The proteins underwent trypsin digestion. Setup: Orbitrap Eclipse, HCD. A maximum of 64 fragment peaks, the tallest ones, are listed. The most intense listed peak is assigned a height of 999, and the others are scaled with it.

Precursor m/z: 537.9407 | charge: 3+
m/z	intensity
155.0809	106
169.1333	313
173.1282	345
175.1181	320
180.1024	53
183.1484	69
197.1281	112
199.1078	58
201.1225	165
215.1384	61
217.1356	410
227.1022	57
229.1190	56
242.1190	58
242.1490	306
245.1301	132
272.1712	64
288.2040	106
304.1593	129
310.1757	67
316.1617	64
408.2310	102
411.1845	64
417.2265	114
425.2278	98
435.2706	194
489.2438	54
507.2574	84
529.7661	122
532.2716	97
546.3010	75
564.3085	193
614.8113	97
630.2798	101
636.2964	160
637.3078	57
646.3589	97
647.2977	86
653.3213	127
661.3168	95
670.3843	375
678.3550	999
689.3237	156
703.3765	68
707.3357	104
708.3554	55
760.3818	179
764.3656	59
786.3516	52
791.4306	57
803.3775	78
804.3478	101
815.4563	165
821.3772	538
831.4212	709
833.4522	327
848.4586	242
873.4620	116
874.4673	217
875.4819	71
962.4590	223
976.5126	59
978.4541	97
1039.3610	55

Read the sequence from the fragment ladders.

Since the precursor at m/z 537.9407 has charge 3+, its neutral mass is 1610.800 Da.

Here is the y series, read from the C-terminus and starting from water plus a proton (19.018):
y1 175.1181: +156.1003 = R
y2 288.2040: +113.0859 = L/I
y3 435.2706: +147.0666 = F
y4 564.3085: +129.0379 = E
y5 678.3550: +114.0465 = N
y6 791.4306: +113.0756 = L/I
y7 848.4586: +57.0280 = G
y8 976.5126: +128.0540 = Q
Taking the last y ion from MH+ leaves 635.29 = an unread stretch

Stepping through the b ions from the N-terminus, beginning from a proton (1.007):
b(n) 507.2574: +506.2501 = an unread stretch
b(n) 636.2964: +129.0390 = E
b(n) 764.3656: +128.0692 = Q
b(n) 821.3772: +57.0116 = G

Combined: (506.2501 Da)EQGLNEFLR. These steps give only the mass of each gap. I and L are not distinguished.

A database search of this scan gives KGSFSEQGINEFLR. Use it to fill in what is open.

- KGSFS: calculated 506.249, observed 506.2501
Its calculated mass is 1610.805 Da, and the precursor gives 1610.800.

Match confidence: secure
Explained peaks: 175.1181: y1; 245.1301: b5-18^2; 288.2040: y2; 435.2706: y3; 489.2438: b5-18; 507.2574: b5; 532.2716: precursor-17^3; 546.3010: y4-18; 564.3085: y4; 636.2964: b6; 678.3550: y5; 764.3656: b7; 791.4306: y6; 803.3775: b8-18; 804.3478: b8-17; 821.3772: b8; 831.4212: y7-17; 848.4586: y7; 976.5126: y8